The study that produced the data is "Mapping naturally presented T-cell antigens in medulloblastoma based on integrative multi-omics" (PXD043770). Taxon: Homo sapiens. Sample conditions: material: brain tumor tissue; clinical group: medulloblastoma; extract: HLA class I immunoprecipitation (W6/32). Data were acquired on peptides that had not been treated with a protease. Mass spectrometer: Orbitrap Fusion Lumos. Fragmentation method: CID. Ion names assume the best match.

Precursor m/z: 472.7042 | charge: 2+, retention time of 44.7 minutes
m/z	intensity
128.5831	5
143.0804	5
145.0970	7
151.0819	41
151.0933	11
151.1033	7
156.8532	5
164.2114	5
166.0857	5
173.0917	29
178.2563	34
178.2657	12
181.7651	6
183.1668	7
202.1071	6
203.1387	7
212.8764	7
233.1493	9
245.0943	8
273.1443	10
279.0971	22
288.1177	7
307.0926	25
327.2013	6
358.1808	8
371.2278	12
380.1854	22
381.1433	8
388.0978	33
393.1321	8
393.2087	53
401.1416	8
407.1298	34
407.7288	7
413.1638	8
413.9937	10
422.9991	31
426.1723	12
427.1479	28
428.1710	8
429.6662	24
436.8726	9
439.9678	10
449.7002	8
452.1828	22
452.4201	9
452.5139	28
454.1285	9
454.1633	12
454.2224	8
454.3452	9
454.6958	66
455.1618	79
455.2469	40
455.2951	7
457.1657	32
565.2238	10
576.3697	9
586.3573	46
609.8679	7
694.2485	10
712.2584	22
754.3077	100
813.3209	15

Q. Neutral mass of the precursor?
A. In daltons, 943.394, from (m/z − 1.00728) × 2.

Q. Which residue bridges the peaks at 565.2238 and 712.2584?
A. The observed gap, 147.0346, agrees with the residue mass of methionine (M) with oxidation, 147.0354.

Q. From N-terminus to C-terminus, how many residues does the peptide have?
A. It contains 9 residues.

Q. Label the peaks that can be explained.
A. y2 233.1493, y3 380.1854, b2 173.0917, b3 288.1177, b6 565.2238, b7 712.2584, y7-H2O 754.3077, b7-H2O 694.2485, a2 145.0970

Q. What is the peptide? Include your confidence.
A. TADGGYM(+15.99)TL, 99%

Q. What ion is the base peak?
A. You are looking at y7-H2O at m/z 754.3077, which corresponds to the last 7 residues (DGGYMTL), charge 1+ after loss of water.

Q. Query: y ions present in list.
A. y2 and y3.

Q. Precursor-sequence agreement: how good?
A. Against the calculated m/z of 472.7051, the error is -2.0 ppm.